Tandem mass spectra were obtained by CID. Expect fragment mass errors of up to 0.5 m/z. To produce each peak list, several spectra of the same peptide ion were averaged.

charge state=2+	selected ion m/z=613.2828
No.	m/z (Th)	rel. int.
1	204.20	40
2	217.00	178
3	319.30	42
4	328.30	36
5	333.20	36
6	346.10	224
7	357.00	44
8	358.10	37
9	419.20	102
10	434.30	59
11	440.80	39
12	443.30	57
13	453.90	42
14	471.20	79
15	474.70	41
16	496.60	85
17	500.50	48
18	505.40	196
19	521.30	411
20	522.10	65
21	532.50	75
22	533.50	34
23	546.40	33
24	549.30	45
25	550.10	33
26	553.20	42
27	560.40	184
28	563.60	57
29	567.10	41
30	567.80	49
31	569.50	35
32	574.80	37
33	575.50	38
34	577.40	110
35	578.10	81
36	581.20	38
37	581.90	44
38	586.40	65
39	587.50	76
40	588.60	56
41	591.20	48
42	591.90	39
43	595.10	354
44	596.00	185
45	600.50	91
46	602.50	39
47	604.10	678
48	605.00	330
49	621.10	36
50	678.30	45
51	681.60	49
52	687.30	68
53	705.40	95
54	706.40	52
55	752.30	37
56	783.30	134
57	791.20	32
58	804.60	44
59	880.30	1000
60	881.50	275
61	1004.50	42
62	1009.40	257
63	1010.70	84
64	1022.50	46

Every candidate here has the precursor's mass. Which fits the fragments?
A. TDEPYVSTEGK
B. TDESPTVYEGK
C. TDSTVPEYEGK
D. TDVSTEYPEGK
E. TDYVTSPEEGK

Answer: A

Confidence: 0.99
Assigned peaks: 880.30 (y8) | 604.10 (precursor-H2O²⁺) | 521.30 (y5) | 1009.40 (y9) | 346.10 (b3) | 505.40 (y9²⁺) | 217.00 (b2) | 783.30 (y7) | 705.40 (b6) | 687.30 (b6-H2O) | 434.30 (y4) | 706.40 (b6+i) | 1022.50 (b9) | 204.20 (y2) | 333.20 (y3)